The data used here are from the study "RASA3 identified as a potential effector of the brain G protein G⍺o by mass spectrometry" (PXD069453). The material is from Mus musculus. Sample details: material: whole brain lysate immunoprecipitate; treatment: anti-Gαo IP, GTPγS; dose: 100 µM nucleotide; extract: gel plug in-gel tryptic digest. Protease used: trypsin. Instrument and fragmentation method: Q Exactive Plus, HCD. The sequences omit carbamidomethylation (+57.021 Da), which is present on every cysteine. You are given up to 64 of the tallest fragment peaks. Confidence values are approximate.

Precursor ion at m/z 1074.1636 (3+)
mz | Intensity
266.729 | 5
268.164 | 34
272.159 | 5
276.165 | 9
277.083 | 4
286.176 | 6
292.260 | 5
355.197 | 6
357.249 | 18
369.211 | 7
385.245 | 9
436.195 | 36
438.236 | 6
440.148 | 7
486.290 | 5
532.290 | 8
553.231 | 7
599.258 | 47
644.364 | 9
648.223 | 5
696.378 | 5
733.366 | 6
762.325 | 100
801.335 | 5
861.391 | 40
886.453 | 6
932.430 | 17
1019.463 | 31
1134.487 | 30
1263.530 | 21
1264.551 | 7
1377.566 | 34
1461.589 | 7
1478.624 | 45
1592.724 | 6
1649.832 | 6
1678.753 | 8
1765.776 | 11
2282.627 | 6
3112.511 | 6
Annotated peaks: 268.164 -> b3-H2O, 272.159 -> int(TAV), 276.165 -> y2, 277.083 -> int(M(+15.99)E), 286.176 -> b3, 357.249 -> a4, 385.245 -> b4, 436.195 -> y3, 440.148 -> int(YM(+15.99)E), 486.290 -> b5, 553.231 -> int(YM(+15.99)EL), 599.258 -> y4, 644.364 -> b7, 762.325 -> y5, 861.391 -> y6, 932.430 -> y7, 1019.463 -> y8, 1134.487 -> y9, 1263.530 -> y10, 1377.566 -> y11, 1461.589 -> y12-NH3, 1478.624 -> y12, 1678.753 -> y14, 1765.776 -> y15
Proposed peptide: LTAVTSASTAYM(+15.99)ELSSLTNEDSAVYYCTR (prob. 99%)
Modified residues: oxidation on M12; Elemental formula: C136H214N34O52S2; Theoretical neutral mass: 3219.4588 Da; Precursor mass error: +3.2 ppm; Intensity explained: 85%; Backbone bonds with an ion: 17 of 28; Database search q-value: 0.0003; Protein: Immunoglobulin heavy variable V1-5 (Ighv1-5, A0A0A6YWG2); Position in protein: 89-117; Neutral mass: 3219.469 Da; Order not fixed by the main ion series: L1-A3, S6-A7, S8-L14, S16-L17, T28-R29